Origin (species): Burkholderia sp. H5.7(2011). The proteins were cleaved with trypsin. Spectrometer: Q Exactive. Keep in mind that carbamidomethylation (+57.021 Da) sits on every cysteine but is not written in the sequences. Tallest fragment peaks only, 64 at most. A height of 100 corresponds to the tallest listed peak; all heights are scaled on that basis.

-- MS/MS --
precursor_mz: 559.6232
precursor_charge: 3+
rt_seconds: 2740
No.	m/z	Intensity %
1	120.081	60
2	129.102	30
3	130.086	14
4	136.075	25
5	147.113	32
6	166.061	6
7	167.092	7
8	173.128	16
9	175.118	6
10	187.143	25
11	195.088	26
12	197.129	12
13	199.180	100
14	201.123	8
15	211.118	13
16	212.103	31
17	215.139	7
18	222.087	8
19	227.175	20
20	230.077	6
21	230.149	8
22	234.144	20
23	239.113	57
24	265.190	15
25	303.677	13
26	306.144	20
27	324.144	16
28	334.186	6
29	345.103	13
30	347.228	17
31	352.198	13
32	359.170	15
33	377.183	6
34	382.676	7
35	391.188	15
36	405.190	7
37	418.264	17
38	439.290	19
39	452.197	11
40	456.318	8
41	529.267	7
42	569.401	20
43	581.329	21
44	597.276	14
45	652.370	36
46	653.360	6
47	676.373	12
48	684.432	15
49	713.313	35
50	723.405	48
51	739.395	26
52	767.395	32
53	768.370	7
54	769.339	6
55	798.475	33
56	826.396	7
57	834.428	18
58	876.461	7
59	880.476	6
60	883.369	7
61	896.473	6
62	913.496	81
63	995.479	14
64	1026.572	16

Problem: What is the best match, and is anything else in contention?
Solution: WHQFNLQAAYALSK - very strong

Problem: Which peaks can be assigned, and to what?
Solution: 120.081: imm(F); 129.102: y1-18; 130.086: y1-17; 136.075: imm(Y); 147.113: y1; 201.123: y4-17(2+); 234.144: y2; 306.144: internal AAY; 324.144: b2; 347.228: y3; 377.183: internal AAYA; 405.190: b6-17(2+); 418.264: y4; 581.329: y5; 652.370: y6; 713.313: b5; 723.405: y7; 826.396: b6; 834.428: y8-17

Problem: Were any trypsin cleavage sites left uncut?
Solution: It has none.

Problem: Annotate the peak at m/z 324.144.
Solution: The annotation at m/z 324.144 is b2, which stands for the first 2 residues (WH), charge 1+.

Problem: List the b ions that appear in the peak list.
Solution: b2, b5 and b6.